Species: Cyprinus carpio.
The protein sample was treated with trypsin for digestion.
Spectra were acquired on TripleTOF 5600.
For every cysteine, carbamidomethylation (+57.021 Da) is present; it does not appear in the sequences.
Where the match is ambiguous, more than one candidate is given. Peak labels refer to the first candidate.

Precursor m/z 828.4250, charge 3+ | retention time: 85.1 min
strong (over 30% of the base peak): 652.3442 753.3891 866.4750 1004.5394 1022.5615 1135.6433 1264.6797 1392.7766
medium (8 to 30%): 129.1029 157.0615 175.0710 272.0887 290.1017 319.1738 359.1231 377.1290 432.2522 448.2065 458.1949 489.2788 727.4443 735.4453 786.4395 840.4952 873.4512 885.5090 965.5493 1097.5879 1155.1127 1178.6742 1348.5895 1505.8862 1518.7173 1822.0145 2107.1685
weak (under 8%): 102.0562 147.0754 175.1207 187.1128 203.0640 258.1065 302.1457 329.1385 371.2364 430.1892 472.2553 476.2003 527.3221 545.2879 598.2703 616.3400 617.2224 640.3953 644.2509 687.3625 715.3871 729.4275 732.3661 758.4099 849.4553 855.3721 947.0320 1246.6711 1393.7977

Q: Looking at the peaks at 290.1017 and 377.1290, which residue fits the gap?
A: The separation is 87.0273, consistent with serine (S) at residue mass 87.0320.

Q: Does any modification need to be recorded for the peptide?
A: No modification to report.

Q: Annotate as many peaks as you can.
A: 175.1207 y1 | 319.1738 y3 | 432.2522 y4 | 489.2788 y5 | 652.3442 y6 | 753.3891 y7 | 866.4750 y8 | 965.5493 y9 | 1022.5615 y10 | 1135.6433 y11 | 1264.6797 y12 | 1392.7766 y13 | 1505.8862 y14 | 1822.0145 y18 | 947.0320 y19++ | 1004.5394 y20++ | 2107.1685 y21 | 1097.5879 y22++ | 1155.1127 y23++ | 175.0710 b2 | 290.1017 b3 | 377.1290 b4 | 476.2003 b5 | 1518.7173 b16 | 302.1457 y3-NH3 | 472.2553 y5-NH3 | 849.4553 y8-NH3 | 1246.6711 y12-H2O | 157.0615 b2-H2O | 272.0887 b3-H2O | 359.1231 b4-H2O | 458.1949 b5-H2O | 644.2509 b7-H2O | 147.0754 a2 | 448.2065 a5 | 258.1065 internal-DAA | 102.0562 immonium E

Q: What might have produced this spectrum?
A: SSDSVDAAASSLKELGVLTYGIGSR
Match confidence: 99%
Could also be: none close

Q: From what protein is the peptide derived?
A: Collagen alpha-3(VI) chain (col6a3, A0A9Q9WMY6), residues 2131 to 2155 (other genes whose proteins hold it: 1).